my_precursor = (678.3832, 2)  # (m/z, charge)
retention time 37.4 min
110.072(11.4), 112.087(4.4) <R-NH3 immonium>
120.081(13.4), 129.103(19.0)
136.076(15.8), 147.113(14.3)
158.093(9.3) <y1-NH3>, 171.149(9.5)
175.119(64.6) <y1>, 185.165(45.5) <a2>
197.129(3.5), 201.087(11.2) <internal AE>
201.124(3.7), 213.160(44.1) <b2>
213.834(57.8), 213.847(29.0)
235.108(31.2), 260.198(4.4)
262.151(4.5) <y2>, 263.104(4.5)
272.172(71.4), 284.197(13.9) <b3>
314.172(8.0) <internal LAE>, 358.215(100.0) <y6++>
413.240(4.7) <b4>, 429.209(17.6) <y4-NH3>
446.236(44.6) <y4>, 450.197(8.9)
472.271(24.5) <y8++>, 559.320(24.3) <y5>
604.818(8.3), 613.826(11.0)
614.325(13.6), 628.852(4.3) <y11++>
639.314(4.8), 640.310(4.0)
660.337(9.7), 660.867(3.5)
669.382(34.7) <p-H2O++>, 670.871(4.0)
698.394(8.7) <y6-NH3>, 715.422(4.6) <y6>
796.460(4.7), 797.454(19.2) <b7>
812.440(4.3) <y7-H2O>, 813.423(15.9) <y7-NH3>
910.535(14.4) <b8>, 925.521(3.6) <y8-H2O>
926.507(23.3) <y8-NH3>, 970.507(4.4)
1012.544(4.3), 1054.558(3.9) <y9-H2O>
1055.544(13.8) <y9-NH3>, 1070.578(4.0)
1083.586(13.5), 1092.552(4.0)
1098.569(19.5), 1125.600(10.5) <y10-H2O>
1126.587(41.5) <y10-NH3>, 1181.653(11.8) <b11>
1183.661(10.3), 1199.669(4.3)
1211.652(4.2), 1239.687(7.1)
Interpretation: VLAELN(deam)RIPSSR, probability 99%
PTMs: deamidation on N6
Monoisotopic mass: 1354.7569 Da
Matched intensity: 59%
Bond coverage: 9 of 11
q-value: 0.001
From protein: Ribosomal oxygenase 1 (RIOX1, Q9H6W3)
Protein positions: 188-199
Taxon: Homo sapiens
Observed mass: 1354.752 Da

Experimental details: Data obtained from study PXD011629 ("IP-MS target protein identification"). The sample: material: SDS-PAGE gel band of immunoprecipitate; treatment: immunoprecipitation with monoclonal antibody; extract: antibody pull-down, in-gel digest. The digest was prepared with trypsin. Precursor fragmentation: HCD.